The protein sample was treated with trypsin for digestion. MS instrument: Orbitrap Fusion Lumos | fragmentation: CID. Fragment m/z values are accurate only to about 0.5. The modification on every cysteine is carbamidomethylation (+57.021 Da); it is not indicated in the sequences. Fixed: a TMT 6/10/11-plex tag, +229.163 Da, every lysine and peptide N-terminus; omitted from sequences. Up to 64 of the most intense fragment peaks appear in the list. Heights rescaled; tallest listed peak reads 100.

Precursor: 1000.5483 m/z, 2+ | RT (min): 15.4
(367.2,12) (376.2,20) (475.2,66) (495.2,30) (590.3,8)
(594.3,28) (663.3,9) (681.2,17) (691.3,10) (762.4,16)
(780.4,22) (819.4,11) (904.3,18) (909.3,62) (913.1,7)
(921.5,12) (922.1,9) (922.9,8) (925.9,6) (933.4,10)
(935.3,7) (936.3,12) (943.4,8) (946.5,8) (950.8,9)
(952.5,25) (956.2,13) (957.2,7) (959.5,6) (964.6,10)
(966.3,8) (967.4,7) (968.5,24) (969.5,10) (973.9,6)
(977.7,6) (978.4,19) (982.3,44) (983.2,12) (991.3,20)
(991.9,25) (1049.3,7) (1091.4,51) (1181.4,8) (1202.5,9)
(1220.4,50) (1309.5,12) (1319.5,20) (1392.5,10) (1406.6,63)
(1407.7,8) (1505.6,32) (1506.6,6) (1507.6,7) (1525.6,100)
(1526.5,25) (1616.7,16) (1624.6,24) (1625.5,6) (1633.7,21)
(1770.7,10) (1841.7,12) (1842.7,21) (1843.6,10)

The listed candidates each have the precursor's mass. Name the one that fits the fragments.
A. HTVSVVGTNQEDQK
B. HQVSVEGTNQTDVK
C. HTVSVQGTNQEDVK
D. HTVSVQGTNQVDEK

Choice B, HQVSVEGTNQTDVK.

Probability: 0.99
Peak assignments: b12 1525.6; y2 475.2; y11 1406.6; b6 909.3; y8 1091.4; y9 1220.4; y12 1505.6; b2 495.2; b3 594.3; b12 isotope 1526.5; b13 1624.6; b5 780.4; y13 1633.7; y10 1319.5; y1 376.2; precursor-H2O++ 991.3; b4 681.2; b5-H2O 762.4; y13-NH3 1616.7; b1 367.2; b10 1309.5; y5 819.4; b11-H2O 1392.5; y6 933.4; y4 691.3; b4-H2O 663.3; y9-H2O 1202.5; b7 966.3; b9 1181.4; y11 isotope 1407.7; y3 590.3; b8-H2O 1049.3; b12-H2O 1507.6; b13 isotope 1625.5; y12 isotope 1506.6